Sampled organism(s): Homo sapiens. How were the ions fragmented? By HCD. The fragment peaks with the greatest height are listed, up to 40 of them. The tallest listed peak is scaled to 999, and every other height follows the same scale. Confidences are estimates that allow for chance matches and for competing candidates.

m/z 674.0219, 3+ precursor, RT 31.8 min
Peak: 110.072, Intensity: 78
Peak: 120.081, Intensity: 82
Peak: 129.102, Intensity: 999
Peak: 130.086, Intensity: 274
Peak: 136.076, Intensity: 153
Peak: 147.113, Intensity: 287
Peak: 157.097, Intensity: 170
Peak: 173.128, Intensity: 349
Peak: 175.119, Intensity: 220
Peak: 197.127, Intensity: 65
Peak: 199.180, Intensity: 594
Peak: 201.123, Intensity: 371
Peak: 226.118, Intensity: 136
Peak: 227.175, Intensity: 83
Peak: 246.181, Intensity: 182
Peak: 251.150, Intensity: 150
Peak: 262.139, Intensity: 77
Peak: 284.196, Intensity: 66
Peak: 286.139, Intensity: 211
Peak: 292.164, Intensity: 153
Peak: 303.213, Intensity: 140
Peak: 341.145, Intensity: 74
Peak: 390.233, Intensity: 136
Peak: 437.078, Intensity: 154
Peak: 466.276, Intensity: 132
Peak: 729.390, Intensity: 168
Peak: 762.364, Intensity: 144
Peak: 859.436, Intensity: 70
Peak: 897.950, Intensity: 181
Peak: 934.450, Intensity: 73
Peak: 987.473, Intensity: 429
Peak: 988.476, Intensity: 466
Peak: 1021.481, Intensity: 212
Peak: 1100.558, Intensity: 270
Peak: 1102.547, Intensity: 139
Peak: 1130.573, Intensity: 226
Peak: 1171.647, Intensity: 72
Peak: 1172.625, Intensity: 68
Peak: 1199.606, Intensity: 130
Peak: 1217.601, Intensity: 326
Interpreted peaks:
- y1 +K, 147.11
- y2 +D, 262.14
- y3 +K, 390.23
- y7, 762.36
- y9 +AT, 934.45
- y10 +S, 1021.48
- y12 +PV, 1217.60
- b2 +LI, 227.18
- b3 +G, 284.20
- y1-H2O, 129.10
- y1-NH3, 130.09
- y11-H2O, 1102.55
- a2, 199.18
- GVE internal, 286.14
- imm(Y), 136.08
Putative peptide: LIGVEYKPVSATGAEDKDK
Probability: 99%
Modifications: none; Molecular formula: C89H146N22O31; Precursor mass error: -4.2 ppm; From protein: Bifunctional glutamate/proline--tRNA ligase (EPRS1, P07814); Residues: 945-963; Order not shown by the fragments: V4-K7, P8-V9, A11-T12, G13-D16